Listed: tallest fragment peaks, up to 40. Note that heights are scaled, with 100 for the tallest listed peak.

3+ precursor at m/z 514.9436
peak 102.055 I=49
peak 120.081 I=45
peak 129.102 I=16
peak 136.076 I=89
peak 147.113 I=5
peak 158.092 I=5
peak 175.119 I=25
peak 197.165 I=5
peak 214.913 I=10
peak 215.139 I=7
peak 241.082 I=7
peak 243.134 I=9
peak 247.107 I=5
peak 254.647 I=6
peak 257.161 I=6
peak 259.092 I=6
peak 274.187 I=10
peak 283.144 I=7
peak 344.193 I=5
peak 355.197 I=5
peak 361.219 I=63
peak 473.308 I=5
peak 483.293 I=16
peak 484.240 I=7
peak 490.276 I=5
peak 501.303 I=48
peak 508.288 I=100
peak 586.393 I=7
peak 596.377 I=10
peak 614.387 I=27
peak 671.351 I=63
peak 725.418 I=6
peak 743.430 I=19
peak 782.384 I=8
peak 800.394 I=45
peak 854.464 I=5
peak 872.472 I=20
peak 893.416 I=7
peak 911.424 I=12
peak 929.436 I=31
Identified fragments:
102.055 → E immonium
120.081 → F immonium
136.076 → Y immonium
158.092 → y(1)-NH3
175.119 → y(1)
215.139 → int LE-CO
241.082 → int EE-H2O
243.134 → int LE
254.647 → y(4)²⁺
257.161 → y(2)-NH3
259.092 → int EE
274.187 → y(2)
344.193 → y(3)-NH3
361.219 → y(3)
473.308 → a(5)
483.293 → b(5)-H2O
490.276 → y(4)-H2O
501.303 → b(5)
508.288 → y(4)
586.393 → a(6)
596.377 → b(6)-H2O
614.387 → b(6)
671.351 → y(5)
725.418 → b(7)-H2O
743.430 → b(7)
782.384 → y(6)-H2O
800.394 → y(6)
854.464 → b(8)-H2O
872.472 → b(8)
911.424 → y(7)-H2O
929.436 → y(7)
Proposed peptides:
* KTASLLEEYFSVR (prob. 99%)
Calculated mass: 1541.8090 Da
Mass error: +0.0 ppm
Explained intensity: 92%
Bond coverage: 8 of 12
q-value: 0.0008
Measured neutral mass: 1541.809 Da

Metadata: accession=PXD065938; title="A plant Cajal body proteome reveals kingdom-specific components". Organism of origin: Nicotiana benthamiana. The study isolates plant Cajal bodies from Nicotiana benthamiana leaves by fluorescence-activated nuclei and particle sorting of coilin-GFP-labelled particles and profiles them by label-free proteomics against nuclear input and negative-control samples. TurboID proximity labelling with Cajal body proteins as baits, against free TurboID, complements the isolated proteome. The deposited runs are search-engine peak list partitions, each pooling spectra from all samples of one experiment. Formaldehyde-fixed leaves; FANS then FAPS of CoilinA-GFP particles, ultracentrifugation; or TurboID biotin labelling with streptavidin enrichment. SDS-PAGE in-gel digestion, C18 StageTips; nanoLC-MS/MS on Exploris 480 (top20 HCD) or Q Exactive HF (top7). Sample conditions: material: leaf; extract: streptavidin-enriched biotinylated proteins; treatment: biotin labelling; method: Q Exactive HF, top7; pooled peak list. The proteins had been digested by trypsin. Multiply charged fragments may be listed at their singly charged m/z, since the data were charge-deconvoluted.